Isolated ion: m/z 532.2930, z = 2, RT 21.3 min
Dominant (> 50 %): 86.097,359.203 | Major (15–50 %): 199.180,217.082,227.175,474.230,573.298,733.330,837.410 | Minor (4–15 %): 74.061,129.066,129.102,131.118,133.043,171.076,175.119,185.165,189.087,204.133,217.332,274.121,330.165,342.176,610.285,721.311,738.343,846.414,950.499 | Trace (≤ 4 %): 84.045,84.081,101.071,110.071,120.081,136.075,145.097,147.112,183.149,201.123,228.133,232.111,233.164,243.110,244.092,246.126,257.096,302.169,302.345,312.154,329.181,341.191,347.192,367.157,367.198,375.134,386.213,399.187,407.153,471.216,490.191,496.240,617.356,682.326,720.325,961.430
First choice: ILVQNEYGK - confident
Error: +0.5 ppm
Bond coverage: 8 of 8
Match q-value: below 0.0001
Precursor neutral mass: 1062.571 Da
Stretches of unproven order: none
Interpreted peaks: [(86.097, "imm L/I"), (199.180, "a2"), (837.410, "y7"), (227.175, "b2"), (738.343, "y6"), (610.285, "y5"), (950.499, "y8"), (721.311, "y6-NH3"), (129.102, "y1-H2O"), (204.133, "y2"), (342.176, "internal VQN"), (136.075, "imm Y"), (367.198, "y3"), (84.081, "imm K-NH3"), (101.071, "imm Q"), (147.112, "y1"), (228.133, "internal VQ"), (720.325, "y6-H2O"), (471.216, "internal VQNE"), (84.045, "imm E-H2O"), (244.092, "internal NE"), (496.240, "y4"), (243.110, "internal QN"), (407.153, "internal NEY")]
Further peaks fit a co-eluting peptide: TDLC[Carbamidomethyl]VDPSR, charge 2, m/z 531.75; its peaks: y1 175.119, b2 217.082, b3 330.165, y3 359.203, y4 474.230, y5 573.298, y6 733.330, y7 846.414

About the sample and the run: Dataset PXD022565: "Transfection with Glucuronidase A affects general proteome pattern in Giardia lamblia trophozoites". The sample was obtained from Giardia duodenalis assemblage B. Conditions of this sample: strain: WBC6; material: trophozoites; genotype: wild type (untransfected); medium: modified TYI-S-33. Protein digestion was performed with trypsin. Mass spectrometer Q Exactive HF, fragmentation HCD.